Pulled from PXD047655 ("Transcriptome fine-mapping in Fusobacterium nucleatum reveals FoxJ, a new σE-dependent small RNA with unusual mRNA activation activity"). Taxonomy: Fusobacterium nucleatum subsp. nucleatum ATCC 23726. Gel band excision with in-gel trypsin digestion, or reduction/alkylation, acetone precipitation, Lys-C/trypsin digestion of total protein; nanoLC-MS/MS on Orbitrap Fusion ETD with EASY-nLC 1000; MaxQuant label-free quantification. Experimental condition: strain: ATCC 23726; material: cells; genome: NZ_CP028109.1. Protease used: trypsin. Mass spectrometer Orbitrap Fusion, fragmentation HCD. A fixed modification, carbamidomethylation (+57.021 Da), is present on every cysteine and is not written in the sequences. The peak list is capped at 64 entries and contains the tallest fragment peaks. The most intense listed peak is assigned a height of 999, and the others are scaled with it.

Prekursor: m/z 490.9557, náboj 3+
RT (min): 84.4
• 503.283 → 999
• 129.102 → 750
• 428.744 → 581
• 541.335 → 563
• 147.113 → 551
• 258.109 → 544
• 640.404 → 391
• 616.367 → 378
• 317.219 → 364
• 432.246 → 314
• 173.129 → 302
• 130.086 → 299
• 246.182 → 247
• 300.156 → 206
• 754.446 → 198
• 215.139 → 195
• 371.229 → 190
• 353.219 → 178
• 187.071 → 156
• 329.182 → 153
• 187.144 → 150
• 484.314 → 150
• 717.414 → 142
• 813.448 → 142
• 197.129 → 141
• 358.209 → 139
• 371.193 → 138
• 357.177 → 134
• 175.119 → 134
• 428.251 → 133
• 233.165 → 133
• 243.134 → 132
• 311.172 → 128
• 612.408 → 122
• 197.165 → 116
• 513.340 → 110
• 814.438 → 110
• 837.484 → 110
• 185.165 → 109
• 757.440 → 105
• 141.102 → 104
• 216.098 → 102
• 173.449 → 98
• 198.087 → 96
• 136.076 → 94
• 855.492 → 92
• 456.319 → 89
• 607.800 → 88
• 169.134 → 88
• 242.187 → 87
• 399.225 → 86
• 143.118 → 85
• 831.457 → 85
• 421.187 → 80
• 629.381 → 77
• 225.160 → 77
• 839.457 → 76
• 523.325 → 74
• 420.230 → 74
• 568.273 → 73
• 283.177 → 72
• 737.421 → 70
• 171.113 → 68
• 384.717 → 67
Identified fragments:
ion	m/z
y1	147.113
y2	246.182
y3	317.219
y4	432.246
y5	503.283
y6	616.367
y7	717.414
y8	831.457
b2	242.187
b3	371.229
b4	484.314
b5	541.335
b6	640.404
b7	754.446
b8	855.492
b8^2	428.251
y1-18	129.102
y1-17	130.086
y8-18	813.448
y8-17	814.438
b2-17	225.160
b3-18	353.219
b5-18	523.325
b7-17	737.421
b8-18	837.484
a4	456.319
a5	513.340
a6	612.408
int(IG-28)	143.118
int(IG)	171.113
int(AD)	187.071
int(TL-28)	187.144
int(TL-18)	197.129
int(NT-18)	198.087
int(TL)	215.139
int(NT)	216.098
int(LE)	243.134
int(ADA)	258.109
int(EIG)	300.156
int(NTL-18)	311.172
int(NTL)	329.182
int(ADAV)	357.177
int(LADA)	371.193
int(EIGV)	399.225
Possible peptides:
  KLEIGVNTLADAVK - almost certain
Chemical formula: C65H115N17O21 | Precursor error: -0.0 ppm | Matched intensity: 79% | Cleavages seen: 12 of 13 | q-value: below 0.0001 | From protein: Chaperonin GroEL (groEL, Q8R5X7) | Observed mass: 1469.845 Da | Order not shown by the fragments: K1-L2